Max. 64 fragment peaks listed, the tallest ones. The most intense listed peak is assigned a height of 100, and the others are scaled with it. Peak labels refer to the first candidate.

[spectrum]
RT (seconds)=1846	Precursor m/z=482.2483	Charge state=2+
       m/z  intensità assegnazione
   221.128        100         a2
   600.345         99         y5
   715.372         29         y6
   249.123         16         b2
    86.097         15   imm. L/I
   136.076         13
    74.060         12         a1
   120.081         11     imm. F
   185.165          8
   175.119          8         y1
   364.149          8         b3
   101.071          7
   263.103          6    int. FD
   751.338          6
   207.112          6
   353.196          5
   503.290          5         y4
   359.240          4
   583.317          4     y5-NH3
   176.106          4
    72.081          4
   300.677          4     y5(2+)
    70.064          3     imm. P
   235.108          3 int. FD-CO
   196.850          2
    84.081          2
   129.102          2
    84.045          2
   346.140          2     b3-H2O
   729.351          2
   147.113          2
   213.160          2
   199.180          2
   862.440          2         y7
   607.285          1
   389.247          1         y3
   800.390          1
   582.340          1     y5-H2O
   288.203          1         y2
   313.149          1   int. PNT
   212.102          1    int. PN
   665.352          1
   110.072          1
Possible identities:
1. TFDPNTLR (99%)
Monoisotopic mass: 962.4821 Da
Mass error: -0.1 ppm
Share of listed intensity explained: 81%
Bonds covered: 7 of 7
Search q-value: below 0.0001
Taxon: Sordaria macrospora

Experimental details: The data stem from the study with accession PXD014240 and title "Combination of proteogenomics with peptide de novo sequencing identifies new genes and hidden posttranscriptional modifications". The sample derives from Sordaria macrospora. Recorded for this sample: strain: R19027 (wild type); genotype: wild type; genome: PRJNA391581; material: mycelium; time: 7 days; medium: BMM liquid medium; method: trypsin digestion, pH 8. Enzymatic digestion was performed using trypsin.